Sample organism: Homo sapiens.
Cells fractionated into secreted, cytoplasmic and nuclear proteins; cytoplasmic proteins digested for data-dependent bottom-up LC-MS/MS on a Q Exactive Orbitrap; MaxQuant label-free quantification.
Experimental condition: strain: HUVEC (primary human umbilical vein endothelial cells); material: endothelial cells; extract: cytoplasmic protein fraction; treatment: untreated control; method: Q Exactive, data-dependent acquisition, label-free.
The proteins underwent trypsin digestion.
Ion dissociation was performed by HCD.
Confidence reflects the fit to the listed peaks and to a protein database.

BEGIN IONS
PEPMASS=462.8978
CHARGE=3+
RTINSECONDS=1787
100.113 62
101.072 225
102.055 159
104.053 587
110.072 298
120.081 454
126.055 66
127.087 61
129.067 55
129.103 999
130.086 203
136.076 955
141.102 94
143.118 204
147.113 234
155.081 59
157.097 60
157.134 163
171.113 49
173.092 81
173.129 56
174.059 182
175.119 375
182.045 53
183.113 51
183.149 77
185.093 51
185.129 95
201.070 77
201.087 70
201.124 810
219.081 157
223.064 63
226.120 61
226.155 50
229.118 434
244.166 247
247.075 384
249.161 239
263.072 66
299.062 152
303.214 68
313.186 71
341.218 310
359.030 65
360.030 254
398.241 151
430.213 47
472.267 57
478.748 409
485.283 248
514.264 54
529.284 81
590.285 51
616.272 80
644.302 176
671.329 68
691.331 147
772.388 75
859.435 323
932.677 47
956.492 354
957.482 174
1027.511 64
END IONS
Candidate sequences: {"MDLAPSKDMGPPK": "firm, 99%"}
Mods: none; Calculated monoisotopic mass: 1385.6683 Da; Protein match: Microtubule-associated protein 4 (MAP4, P27816); Order taken from the database: M1-D2
Explained peaks:
- Imm-M, 104.05
- y1-H2O, 129.10
- y1-NH3, 130.09
- y1, 147.11
- y3++, 171.11
- a2, 219.08
- y2-H2O, 226.16
- y2, 244.17
- b2, 247.08
- internal-PSK, 313.19
- y3, 341.22
- y4, 398.24
- y8++, 430.21
- y9++, 478.75
- y10++, 514.26
- y5, 529.28
- internal-PSKDMG, 616.27
- y6, 644.30
- y7, 772.39
- y8, 859.44
- y9, 956.49
- y10, 1027.51